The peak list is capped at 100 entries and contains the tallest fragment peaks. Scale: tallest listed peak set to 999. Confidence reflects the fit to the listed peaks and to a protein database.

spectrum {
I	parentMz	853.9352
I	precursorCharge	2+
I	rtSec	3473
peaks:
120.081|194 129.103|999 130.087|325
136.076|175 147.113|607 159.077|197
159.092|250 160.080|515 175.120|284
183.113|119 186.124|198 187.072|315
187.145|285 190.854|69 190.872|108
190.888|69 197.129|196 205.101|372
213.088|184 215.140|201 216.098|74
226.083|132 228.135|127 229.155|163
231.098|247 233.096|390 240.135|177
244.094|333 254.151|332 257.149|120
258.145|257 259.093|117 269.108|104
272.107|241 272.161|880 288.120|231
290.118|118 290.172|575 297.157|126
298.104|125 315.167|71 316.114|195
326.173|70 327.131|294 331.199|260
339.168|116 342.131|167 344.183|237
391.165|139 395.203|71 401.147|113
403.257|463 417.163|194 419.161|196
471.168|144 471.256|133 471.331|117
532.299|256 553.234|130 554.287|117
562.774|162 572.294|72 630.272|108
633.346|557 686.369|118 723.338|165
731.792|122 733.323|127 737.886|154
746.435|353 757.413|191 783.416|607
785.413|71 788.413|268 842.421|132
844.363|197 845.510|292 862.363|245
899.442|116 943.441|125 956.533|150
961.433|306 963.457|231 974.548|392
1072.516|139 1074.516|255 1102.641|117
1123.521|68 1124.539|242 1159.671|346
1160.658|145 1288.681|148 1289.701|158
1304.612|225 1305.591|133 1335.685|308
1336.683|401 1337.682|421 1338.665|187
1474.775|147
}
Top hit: MTGEEGKEVITEIE(+14.02)K (90%)
PTMs: methylation on E14 | Chemical formula: C72H123N17O28S | Calculated mass: 1705.8444 Da | Precursor error: +6.7 ppm | Explained intensity: 49% | Cleavages seen: 14 of 14 | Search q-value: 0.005
Annotated peaks: 129.103 y1-H2O+ | 130.087 y1-NH3+ | 147.113 y1+ | 205.101 a2+ | 233.096 b2+ | 272.107 b3-H2O+ | 272.161 y2-H2O+ | 288.120 int TGE | 290.118 b3+ | 290.172 y2+ | 297.157 int EGK-H2O | 298.104 int GEE-H2O | 315.167 int EGK | 316.114 int GEE | 326.173 int ITE-H2O | 344.183 int ITE | 391.165 a4+ | 401.147 b4-H2O+ | 403.257 y3+ | 417.163 int TGEE | 419.161 b4+ | 532.299 y4+ | 633.346 y5+ | 733.323 b7+ | 737.886 y13++ | 746.435 y6+ | 788.413 y14++ | 844.363 b8-H2O+ | 845.510 y7+ | 862.363 b8+ | 956.533 y8-H2O+ | 961.433 b9+ | 974.548 y8+ | 1074.516 b10+ | 1102.641 y9+ | 1159.671 y10+ | 1304.612 b12+ | 1474.775 y13+

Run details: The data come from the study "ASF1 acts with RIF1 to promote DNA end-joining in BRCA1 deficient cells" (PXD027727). Sample: Homo sapiens. Recorded for this sample: strain: HEK293T; material: cells; genotype: SFB tag knock-in at endogenous RIF1 N-terminus; treatment: bait: SFB-RIF1; extract: soluble fraction, tandem affinity purification. Digestion protease: trypsin. Peptides were fragmented with HCD and the spectra were recorded on Q Exactive HF.